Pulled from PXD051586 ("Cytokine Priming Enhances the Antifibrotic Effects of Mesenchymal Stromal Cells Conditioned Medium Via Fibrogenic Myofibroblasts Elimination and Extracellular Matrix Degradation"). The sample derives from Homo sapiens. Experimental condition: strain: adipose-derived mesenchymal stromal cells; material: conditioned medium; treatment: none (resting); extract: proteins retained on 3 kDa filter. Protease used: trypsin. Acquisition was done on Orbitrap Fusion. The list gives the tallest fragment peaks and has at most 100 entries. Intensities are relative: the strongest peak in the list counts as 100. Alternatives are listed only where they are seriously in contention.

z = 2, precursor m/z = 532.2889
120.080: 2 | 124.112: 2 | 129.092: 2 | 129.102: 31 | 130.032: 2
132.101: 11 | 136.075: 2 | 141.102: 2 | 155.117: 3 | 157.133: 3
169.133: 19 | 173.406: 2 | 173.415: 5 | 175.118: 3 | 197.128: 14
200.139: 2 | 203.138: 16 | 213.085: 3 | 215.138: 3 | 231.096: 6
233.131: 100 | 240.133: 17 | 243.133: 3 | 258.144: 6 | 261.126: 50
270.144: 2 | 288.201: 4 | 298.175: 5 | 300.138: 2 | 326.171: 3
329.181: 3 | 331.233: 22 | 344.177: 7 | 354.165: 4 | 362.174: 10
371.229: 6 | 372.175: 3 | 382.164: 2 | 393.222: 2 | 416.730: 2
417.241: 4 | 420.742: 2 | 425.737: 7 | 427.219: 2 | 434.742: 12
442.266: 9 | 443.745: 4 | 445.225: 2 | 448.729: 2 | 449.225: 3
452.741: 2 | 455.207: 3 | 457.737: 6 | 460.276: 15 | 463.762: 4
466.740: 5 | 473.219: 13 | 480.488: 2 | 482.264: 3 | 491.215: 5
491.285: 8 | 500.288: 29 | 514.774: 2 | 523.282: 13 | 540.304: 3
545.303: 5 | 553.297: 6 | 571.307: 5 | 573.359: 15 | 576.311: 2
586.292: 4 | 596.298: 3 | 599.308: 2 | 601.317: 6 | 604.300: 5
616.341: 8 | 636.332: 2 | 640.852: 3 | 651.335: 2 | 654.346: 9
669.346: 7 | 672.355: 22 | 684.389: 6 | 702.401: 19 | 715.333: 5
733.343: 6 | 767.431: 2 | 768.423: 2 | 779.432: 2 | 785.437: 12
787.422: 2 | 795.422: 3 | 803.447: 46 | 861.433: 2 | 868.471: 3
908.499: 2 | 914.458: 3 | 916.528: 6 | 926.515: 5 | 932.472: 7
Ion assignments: 132.101 y1; 203.138 y2; 331.233 y3; 460.276 y4; 573.359 y5; 702.401 y6; 803.447 y7; 916.528 y8; 261.126 b2; 362.174 b3; 491.215 b4; 604.300 b5; 733.343 b6; 861.433 b7; 932.472 b8; 466.740 b8++; 442.266 y4-H2O; 684.389 y6-H2O; 785.437 y7-H2O; 393.222 y7-H2O++; 197.128 b2-CH4SO; 298.175 b3-CH4SO; 427.219 b4-CH4SO; 540.304 b5-CH4SO; 586.292 b5-H2O; 669.346 b6-CH4SO; 715.333 b6-H2O; 868.471 b8-CH4SO; 914.458 b8-H2O; 457.737 b8-H2O++; 233.131 a2; 500.288 p-CH4SO++; 523.282 p-H2O++; 200.139 internal KA; 213.085 internal TE-H2O; 215.138 internal LT; 231.096 internal TE; 240.133 internal EK-H2O; 243.133 internal EL; 258.144 internal EK; 329.181 internal EKA; 354.165 internal ELE-H2O; 371.229 internal LEK; 372.175 internal ELE
Matches:
#1 M[Oxidation]LTELEKAL 99%
Formula: C46H82N10O16S
Mass error: +0.1 ppm
Intensity explained: 66%
Bonds covered: 8 of 8
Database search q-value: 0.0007
Protein: Protein S100-A8 (S100A8, P05109)
Location: 1-9
Neutral mass: 1062.563 Da
Residues whose order the peaks leave open: none